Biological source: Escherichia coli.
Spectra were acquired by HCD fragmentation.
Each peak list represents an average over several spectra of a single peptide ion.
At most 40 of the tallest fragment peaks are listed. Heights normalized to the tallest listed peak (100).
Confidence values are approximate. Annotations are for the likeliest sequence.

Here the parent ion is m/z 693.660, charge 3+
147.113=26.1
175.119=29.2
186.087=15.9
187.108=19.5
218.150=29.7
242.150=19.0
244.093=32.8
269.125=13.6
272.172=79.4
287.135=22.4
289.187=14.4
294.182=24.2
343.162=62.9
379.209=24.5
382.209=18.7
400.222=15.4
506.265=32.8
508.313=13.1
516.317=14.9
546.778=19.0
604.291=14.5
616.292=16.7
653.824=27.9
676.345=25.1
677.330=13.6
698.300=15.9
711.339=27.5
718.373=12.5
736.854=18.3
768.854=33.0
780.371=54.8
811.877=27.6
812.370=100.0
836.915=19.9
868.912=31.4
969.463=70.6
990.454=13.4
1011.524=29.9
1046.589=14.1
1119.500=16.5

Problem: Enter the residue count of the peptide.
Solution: 19 residues long.

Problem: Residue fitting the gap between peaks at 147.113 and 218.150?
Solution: The step is 71.037; alanine (A) has residue mass 71.037 and matches it.

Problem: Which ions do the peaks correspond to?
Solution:
147.113: y1 +K
218.150: y2 +A
289.187: y3 +A
516.317: y5 +VQ
718.373: y7 +SD
546.778: y10^2 +AM(ox)R
604.291: y11^2 +N(deam)
653.824: y12^2 +V
711.339: y13^2 +D
768.854: y14^2 +N(deam)
812.370: y15^2 +S
868.912: y16^2 +L
990.454: y18^2 +DQ
343.162: b3 +VDQ
400.222: y4-NH3
736.854: y14-CH4SO^2
780.371: y15-CH4SO^2
836.915: y16-CH4SO^2
187.108: a2
242.150: QL internal
244.093: DQ internal

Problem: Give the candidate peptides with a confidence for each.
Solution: VDQLSN(deam)DVN(deam)AM(ox)RSDVQAAK (confidence 99%)

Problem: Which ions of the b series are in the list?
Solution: b3.